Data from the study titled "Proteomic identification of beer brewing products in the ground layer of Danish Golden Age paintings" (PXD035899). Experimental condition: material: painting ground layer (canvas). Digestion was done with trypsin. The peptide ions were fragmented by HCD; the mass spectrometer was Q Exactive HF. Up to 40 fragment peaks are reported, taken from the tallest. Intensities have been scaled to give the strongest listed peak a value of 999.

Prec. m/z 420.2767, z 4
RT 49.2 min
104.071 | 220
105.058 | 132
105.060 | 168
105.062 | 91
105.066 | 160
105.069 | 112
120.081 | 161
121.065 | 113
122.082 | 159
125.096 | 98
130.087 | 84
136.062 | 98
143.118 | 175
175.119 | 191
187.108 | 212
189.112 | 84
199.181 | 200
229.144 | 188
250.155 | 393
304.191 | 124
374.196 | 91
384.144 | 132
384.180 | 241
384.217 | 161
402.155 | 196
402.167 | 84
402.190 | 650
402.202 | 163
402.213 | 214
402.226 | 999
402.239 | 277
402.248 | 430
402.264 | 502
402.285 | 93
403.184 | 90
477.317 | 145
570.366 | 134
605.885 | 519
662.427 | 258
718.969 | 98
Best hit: AGIIIAK[Carboxymethyl]LSVIPIRR
Match confidence: 0.40
Other contenders: anything else (confidence 0.60)
Ions assigned: 175.119 (y1), 477.317 (y8^2+), 570.366 (y9^2+), 605.885 (y10^2+), 662.427 (y11^2+), 718.969 (y12^2+)